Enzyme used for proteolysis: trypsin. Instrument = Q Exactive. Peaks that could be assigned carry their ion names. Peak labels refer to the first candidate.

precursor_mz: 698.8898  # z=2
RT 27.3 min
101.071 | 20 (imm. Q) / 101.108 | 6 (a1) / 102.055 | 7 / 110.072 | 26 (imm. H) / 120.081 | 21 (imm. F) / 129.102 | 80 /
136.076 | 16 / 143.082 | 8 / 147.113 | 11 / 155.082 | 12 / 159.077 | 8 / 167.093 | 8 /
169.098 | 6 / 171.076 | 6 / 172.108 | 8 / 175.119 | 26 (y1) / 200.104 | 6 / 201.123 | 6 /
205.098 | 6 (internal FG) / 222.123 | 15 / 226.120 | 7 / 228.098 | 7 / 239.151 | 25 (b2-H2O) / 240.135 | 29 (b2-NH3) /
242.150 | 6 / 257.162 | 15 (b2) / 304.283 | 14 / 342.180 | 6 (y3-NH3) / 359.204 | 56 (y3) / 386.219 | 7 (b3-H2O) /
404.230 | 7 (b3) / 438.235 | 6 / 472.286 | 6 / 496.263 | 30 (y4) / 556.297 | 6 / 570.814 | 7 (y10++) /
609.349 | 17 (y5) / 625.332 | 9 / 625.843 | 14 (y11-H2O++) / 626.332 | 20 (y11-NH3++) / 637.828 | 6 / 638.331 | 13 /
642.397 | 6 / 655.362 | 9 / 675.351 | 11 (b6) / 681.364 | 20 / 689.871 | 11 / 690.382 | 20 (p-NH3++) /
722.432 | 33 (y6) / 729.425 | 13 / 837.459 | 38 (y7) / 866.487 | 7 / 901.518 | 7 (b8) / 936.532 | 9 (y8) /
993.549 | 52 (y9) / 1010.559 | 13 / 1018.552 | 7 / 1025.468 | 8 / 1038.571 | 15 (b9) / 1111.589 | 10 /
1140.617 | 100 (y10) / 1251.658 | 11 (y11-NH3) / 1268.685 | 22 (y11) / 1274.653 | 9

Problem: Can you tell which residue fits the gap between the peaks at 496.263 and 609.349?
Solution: Gap of 113.086 observed, consistent with residue mass 113.084 for leucine or isoleucine (L/I).

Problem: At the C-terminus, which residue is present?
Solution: R = arginine.

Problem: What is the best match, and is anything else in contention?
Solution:
#1 KQFGVDILHPSR [99%]

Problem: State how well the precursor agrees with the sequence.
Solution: Compared with the calculated m/z (698.8884), the error amounts to +2.0 ppm.

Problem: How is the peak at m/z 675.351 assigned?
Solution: Identity of m/z 675.351: b6 - the first 6 residues (KQFGVD), charge 1+.

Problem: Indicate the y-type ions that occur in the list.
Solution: y1, y3, y4, y5, y6, y7, y8, y9, y10 and y11.

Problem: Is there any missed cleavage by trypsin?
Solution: 1 left uncut: after K1.